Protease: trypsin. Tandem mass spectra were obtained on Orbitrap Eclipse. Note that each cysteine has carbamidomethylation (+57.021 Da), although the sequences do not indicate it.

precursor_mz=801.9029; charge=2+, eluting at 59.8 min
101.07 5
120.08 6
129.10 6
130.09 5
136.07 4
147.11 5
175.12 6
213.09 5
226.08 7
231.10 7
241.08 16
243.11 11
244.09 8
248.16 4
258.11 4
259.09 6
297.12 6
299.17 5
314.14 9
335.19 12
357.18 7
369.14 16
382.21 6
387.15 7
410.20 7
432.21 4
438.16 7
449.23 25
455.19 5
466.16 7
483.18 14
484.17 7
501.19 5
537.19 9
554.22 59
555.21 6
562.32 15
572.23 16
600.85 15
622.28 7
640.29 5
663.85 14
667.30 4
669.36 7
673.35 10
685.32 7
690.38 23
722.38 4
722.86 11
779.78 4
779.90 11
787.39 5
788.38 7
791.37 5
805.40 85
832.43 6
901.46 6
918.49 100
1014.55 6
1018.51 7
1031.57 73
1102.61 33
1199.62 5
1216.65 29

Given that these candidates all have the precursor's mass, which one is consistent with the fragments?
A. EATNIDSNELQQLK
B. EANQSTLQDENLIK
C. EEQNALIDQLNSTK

C
Matches among the b and y ions: 1 for A, 1 for B and 16 for C.

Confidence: 99%
Ions assigned: 101.07 immonium Q, 129.10 y1-H2O+, 130.09 y1-NH3+, 147.11 y1+, 231.10 a2+, 241.08 b2-H2O+, 243.11 int QN, 244.09 int DQ, 248.16 y2+, 258.11 int EQ, 259.09 b2+, 299.17 int NAL, 314.14 int QNA, 335.19 y3+, 357.18 int IDQ, 369.14 b3-H2O+, 387.15 b3+, 432.21 y4-NH3+, 449.23 y4+, 483.18 b4-H2O+, 484.17 b4-NH3+, 501.19 b4+, 554.22 b5-H2O+, 555.21 b5-NH3+, 562.32 y5+, 572.23 b5+, 663.85 y12-H2O++, 667.30 b6-H2O+, 673.35 y6-NH3+, 685.32 b6+, 690.38 y6+, 787.39 y7-H2O+, 788.38 y7-NH3+, 805.40 y7+, 901.46 y8-NH3+, 918.49 y8+, 1014.55 y9-NH3+, 1031.57 y9+, 1102.61 y10+, 1199.62 y11-NH3+, 1216.65 y11+